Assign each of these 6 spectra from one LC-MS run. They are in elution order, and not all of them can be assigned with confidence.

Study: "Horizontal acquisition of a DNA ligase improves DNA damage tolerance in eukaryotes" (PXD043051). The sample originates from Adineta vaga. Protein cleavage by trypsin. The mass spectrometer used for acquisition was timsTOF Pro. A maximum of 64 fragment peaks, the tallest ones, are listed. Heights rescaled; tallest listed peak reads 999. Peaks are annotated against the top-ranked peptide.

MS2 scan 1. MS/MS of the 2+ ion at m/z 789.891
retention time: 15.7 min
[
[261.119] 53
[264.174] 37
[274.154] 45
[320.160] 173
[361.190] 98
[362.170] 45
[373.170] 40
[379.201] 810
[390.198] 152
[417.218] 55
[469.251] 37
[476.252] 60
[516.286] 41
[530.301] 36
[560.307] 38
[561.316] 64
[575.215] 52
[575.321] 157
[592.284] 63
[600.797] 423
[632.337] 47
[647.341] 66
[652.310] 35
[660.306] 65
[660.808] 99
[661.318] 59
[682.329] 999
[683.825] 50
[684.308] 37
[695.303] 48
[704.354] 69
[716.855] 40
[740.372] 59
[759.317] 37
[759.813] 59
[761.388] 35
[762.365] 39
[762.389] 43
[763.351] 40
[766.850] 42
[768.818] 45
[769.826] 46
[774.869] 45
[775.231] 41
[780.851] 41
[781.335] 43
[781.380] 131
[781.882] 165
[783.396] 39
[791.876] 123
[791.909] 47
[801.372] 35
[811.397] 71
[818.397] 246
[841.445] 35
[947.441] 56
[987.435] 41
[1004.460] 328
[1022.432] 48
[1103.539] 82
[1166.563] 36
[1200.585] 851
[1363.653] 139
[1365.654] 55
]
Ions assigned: 390.198 -> y3, 560.307 -> y5, 647.341 -> y6, 704.354 -> y7, 818.397 -> y8, 947.441 -> y9, 1004.460 -> y10, 1103.539 -> y11, 1200.585 -> y12, 600.797 -> y12++, 1363.653 -> y13, 682.329 -> y13++, 379.201 -> b3, 476.252 -> b4, 575.321 -> b5, 632.337 -> b6, 761.388 -> b7, 652.310 -> b13++, 373.170 -> y3-NH3, 801.372 -> y8-NH3, 987.435 -> y10-NH3, 592.284 -> y12-NH3++, 361.190 -> b3-H2O, 362.170 -> b3-NH3, 781.380 -> parent-NH3++, 781.882 -> parent-NH3++ iso1
Top candidate: SKYPVGENGSGINEK (99%)

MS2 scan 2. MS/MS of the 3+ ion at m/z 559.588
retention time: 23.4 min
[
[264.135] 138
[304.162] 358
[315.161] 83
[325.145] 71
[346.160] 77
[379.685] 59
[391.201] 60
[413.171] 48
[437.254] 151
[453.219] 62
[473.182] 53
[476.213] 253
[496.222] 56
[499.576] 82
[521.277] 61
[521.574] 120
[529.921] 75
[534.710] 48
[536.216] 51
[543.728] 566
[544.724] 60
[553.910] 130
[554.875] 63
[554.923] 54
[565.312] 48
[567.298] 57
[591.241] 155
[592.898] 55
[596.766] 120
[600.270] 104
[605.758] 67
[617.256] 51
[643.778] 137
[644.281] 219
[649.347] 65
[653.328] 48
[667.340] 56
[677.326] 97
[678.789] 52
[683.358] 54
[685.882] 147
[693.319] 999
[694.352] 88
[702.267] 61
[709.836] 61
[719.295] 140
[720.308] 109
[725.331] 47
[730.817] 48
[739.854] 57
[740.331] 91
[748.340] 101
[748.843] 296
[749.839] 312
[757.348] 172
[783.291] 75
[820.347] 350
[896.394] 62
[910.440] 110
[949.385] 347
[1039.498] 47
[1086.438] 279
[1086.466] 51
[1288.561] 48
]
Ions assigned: 304.162 -> y2, 476.213 -> y4, 591.241 -> y5, 719.295 -> y6, 820.347 -> y7, 949.385 -> y8, 1086.438 -> y9, 543.728 -> y9++, 600.270 -> y10++, 643.778 -> y11++, 693.319 -> y12++, 757.348 -> y13++, 391.201 -> b3, 702.267 -> y6-NH3, 534.710 -> y9-H2O++, 748.340 -> y13-H2O++, 748.843 -> y13-NH3++, 678.789 -> b12-NH3++, 264.135 -> a2, 553.910 -> parent-NH3+++, 437.254 -> VSIH internal
Top candidate: YQVSIHETQDGDER (50%); else YQVSLHETQDGDER (50%)
Leucine and isoleucine cannot be told apart here.

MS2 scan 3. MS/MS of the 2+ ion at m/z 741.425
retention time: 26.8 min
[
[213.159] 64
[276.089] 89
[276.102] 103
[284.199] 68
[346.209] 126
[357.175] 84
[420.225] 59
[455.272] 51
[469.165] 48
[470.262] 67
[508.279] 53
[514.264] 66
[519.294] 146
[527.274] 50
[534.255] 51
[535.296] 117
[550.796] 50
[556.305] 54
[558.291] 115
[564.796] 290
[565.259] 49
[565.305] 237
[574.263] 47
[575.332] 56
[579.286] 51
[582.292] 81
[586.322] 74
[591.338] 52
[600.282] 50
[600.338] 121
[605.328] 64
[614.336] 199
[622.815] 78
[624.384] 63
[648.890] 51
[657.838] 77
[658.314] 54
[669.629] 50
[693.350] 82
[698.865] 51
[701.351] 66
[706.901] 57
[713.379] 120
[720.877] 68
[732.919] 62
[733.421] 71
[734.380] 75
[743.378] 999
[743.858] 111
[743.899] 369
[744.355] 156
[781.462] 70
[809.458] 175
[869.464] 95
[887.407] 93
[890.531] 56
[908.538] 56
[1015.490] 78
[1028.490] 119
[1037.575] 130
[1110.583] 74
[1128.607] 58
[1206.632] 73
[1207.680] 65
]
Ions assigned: 346.209 -> y3, 624.384 -> b6, 809.458 -> b8, 908.538 -> b9, 1037.575 -> b10, 519.294 -> b10++, 1207.680 -> b12, 556.305 -> y5-H2O, 732.919 -> parent-NH3++, 733.421 -> parent-NH3++ iso1
Top candidate: SVRPALGQVEVAQK (80%); else SVRPAIGQVEVAQK (10%)
Leucine and isoleucine cannot be told apart here.

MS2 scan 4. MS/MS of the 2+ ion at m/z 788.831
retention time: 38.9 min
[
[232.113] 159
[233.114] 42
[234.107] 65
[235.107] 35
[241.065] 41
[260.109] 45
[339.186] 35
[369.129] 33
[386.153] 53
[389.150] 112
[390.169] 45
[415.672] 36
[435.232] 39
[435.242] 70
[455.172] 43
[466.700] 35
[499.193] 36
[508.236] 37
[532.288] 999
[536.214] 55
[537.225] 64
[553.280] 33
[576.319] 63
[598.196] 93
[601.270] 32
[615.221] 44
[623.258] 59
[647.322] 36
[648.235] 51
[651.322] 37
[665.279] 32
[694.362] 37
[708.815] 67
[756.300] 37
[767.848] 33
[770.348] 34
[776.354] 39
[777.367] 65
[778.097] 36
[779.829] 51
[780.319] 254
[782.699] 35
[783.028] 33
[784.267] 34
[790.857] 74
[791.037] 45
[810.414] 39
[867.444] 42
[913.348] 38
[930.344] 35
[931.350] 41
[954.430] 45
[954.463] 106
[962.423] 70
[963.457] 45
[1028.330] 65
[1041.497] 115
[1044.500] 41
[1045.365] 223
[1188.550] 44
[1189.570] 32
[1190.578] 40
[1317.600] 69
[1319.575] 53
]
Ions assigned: 435.232 -> y3, 532.288 -> y4, 647.322 -> y5, 776.354 -> y6, 962.423 -> y7, 1319.575 -> y10, 708.815 -> y11++, 386.153 -> b3, 615.221 -> b5, 930.344 -> b7, 1045.365 -> b8, 369.129 -> b3-NH3, 598.196 -> b5-NH3, 784.267 -> b6-NH3, 1028.330 -> b8-NH3, 779.829 -> parent-H2O++, 780.319 -> parent-NH3++, 931.350 -> b7 iso1
Top candidate: C[Carbamidomethyl]PQNDWEDPPYR (99%)

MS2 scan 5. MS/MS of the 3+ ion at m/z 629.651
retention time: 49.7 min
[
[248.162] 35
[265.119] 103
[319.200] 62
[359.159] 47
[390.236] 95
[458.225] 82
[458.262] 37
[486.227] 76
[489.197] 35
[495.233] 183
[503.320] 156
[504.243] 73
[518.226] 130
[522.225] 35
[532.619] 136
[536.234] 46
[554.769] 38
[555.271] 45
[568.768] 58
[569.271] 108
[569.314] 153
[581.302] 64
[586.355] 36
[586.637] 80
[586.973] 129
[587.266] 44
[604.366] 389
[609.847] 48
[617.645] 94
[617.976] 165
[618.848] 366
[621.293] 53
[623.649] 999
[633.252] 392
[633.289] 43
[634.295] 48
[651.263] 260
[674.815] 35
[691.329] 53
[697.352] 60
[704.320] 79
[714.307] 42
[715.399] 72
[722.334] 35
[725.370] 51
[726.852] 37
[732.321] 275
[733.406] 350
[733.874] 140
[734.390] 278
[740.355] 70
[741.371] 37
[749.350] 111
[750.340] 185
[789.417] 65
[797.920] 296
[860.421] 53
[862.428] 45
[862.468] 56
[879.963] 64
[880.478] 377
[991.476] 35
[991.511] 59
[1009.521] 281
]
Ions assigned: 248.162 -> y2, 319.200 -> y3, 390.236 -> y4, 503.320 -> y5, 604.366 -> y6, 733.406 -> y7, 880.478 -> y8, 1009.521 -> y9, 569.314 -> y10++, 618.848 -> y11++, 733.874 -> y13++, 797.920 -> y14++, 586.637 -> y15+++, 536.234 -> b4, 651.263 -> b5, 750.340 -> b6, 504.243 -> b8++, 749.350 -> b12++, 586.355 -> y6-H2O, 715.399 -> y7-H2O, 862.468 -> y8-H2O, 991.511 -> y9-H2O, 609.847 -> y11-H2O++, 725.370 -> y13-NH3++, 789.417 -> y14-NH3++, 518.226 -> b4-H2O, 633.252 -> b5-H2O, 732.321 -> b6-H2O, 860.421 -> b7-H2O, 495.233 -> b8-H2O++, 568.768 -> b9-H2O++, 633.289 -> b10-H2O++, 740.355 -> b12-H2O++, 265.119 -> a2, 722.334 -> a6, 623.649 -> parent-H2O+++, 359.159 -> KDD internal, 458.225 -> KDDV internal, 586.973 -> y15+++ iso1
Top candidate: EYKDDVKEFETLAATK (99%)

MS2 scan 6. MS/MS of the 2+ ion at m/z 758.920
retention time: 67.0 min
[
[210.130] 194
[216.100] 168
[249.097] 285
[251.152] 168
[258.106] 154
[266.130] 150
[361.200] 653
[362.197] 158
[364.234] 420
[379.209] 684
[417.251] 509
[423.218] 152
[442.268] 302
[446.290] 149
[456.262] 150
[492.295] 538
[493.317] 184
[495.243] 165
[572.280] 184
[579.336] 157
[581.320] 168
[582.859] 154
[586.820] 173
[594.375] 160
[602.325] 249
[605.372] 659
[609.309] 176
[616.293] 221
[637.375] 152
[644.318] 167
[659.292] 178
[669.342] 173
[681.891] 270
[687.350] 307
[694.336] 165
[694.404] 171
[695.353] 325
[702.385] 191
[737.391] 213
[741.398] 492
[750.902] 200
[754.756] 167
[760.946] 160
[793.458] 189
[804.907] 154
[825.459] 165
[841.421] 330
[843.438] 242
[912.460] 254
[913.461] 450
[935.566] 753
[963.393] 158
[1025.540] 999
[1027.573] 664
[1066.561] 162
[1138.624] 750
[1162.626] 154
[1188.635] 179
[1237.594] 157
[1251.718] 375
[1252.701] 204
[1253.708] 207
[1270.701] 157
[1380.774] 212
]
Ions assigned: 841.421 -> y6, 912.460 -> y7, 1025.540 -> y8, 1138.624 -> y9, 1251.718 -> y10, 266.130 -> b2, 379.209 -> b3, 492.295 -> b4, 605.372 -> b5, 249.097 -> b2-NH3, 361.200 -> b3-H2O
Top candidate: HQLLLAFQEYVR (90%)